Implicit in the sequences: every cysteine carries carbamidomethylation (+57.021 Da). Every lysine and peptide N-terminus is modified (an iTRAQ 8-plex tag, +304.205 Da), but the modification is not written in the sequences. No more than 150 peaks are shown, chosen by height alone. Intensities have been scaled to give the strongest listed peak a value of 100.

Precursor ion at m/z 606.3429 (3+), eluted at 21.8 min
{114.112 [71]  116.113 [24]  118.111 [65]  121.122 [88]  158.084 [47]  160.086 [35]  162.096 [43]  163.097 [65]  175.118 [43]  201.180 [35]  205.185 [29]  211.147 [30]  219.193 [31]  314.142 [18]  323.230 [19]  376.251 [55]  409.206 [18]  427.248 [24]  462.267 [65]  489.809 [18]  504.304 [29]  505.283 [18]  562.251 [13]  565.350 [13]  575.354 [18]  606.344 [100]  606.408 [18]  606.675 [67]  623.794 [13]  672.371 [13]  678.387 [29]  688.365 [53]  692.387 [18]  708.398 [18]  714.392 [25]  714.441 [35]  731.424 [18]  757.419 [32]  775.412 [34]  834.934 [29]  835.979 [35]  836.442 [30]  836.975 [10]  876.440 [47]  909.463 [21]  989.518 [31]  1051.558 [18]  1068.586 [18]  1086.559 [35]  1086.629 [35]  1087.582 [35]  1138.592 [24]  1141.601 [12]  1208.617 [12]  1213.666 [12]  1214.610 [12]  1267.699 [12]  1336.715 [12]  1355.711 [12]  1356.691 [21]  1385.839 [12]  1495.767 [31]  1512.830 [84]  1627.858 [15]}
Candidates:
* AAGARPLTSPESLSR, probability 0.99
Molecular formula: C70[13C]7H133N24[15N]O25 | Monoisotopic mass: 1816.0110 Da | Precursor error: -2.3 ppm | Matched intensity: 42% | Bonds covered: 9 of 14 | From protein: Large proline-rich protein BAG6 (BAG6, A0ABI7ZFA7) | Residues: 1106-1120 | Organism: Felis catus | Measured neutral mass: 1816.007 Da
Ions assigned:
606.344	prec+++
121.122	reporter
114.112	reporter
606.675	prec+++ isotope
118.111	reporter
462.267	y4
376.251	b1
688.365	y6
876.440	y8
175.118	y1
1086.559	y10
989.518	y9
504.304	b3
678.387	b11++
116.113	reporter
575.354	b4
1068.586	y10-H2O

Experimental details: Sample origin: Felis catus. Sample conditions: time: 7 days post-infection. Cleaved with trypsin. MS used: TripleTOF 5600.